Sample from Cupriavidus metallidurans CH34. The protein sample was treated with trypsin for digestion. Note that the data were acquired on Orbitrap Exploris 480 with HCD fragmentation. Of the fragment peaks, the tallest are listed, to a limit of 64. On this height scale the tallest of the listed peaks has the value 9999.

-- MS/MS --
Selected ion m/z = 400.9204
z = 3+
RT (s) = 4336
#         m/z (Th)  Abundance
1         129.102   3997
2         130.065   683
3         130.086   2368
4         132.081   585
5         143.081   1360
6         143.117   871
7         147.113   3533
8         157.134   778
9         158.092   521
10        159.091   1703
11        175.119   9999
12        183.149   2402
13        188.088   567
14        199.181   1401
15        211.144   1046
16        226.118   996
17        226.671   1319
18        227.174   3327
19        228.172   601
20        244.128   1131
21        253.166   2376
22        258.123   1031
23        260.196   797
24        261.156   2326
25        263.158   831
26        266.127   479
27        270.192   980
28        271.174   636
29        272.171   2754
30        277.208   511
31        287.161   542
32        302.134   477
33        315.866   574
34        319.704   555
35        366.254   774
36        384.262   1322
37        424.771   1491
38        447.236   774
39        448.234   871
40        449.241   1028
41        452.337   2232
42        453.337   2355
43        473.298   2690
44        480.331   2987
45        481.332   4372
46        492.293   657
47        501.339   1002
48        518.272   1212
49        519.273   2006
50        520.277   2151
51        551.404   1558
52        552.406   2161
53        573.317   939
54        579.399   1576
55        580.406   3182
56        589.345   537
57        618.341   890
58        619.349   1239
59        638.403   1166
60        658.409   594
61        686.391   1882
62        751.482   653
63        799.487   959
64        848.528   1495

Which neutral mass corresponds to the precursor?
Applying (m/z − 1.00728) × 3 yields 1199.739 Da.

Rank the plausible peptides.
AAIPPLHGALLK - very strong

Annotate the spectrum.
147.113 = y1, 260.196 = y2, 501.339 = y5, 638.403 = y6, 319.704 = y6(2+), 751.482 = y7, 848.528 = y8, 424.771 = y8(2+), 473.298 = y9(2+), 315.866 = y9(3+), 143.081 = b2, 129.102 = y1-H2O, 130.086 = y1-NH3, 228.172 = a3